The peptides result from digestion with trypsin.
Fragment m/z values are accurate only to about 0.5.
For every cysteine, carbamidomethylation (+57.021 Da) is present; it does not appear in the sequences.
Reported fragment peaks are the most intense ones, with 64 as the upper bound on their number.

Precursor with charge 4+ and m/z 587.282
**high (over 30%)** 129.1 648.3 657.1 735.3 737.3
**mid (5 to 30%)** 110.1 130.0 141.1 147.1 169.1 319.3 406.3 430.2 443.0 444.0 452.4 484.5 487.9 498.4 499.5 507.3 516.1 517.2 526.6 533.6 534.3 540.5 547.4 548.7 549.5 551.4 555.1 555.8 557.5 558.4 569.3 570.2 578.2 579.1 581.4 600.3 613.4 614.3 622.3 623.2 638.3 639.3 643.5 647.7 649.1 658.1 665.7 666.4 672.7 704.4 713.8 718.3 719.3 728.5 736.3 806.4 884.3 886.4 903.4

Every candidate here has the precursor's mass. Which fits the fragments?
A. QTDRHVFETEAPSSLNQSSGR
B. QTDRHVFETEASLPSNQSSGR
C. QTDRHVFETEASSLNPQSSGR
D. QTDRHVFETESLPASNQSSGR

Option D: QTDRHVFETESLPASNQSSGR. Matches (b and y ions) = 14 for A, 16 for B, 14 for C and 18 for D.

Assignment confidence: 99%
Peak identities: 406.3 -> y4, 534.3 -> y5, 648.3 -> y6, 735.3 -> y7, 806.4 -> y8, 903.4 -> y9, 452.4 -> y9++, 638.3 -> b5, 737.3 -> b6, 507.3 -> b8++, 622.3 -> b10++, 718.3 -> y7-NH3, 886.4 -> y9-NH3, 657.1 -> b11-H2O++, 110.1 -> Imm-H, 736.3 -> y7 M+1